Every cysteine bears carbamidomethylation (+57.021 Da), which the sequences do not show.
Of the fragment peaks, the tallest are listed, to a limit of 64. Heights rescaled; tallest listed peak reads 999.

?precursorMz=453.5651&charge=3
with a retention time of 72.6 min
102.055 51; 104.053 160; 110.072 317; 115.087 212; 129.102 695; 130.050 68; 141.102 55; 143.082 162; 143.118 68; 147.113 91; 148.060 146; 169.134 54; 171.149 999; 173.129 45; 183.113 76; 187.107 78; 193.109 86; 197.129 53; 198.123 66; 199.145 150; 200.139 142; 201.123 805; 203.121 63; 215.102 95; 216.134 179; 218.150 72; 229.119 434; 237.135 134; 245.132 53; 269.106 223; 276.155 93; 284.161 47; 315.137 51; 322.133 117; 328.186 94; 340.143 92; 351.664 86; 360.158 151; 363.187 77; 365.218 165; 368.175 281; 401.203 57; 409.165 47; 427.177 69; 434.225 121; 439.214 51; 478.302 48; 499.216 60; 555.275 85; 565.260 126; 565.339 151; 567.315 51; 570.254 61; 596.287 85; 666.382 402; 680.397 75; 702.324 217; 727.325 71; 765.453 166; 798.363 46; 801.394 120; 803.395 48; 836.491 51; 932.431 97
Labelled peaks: no assignments
Proposed peptides: unknown

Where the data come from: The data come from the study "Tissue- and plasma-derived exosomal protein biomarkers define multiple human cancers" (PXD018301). The study's record names Homo sapiens and Mus musculus. The study profiles the proteome of exosomes and exomeres from cancer cell lines, tissue explants, plasma and other bodily fluids to find pan-exosome markers and cancer-specific exosomal protein biomarkers. The sample: material: exosomes from cell culture supernatant; extract: sequential ultracentrifugation, tryptic digest. Digestion: trypsin. These are HCD spectra.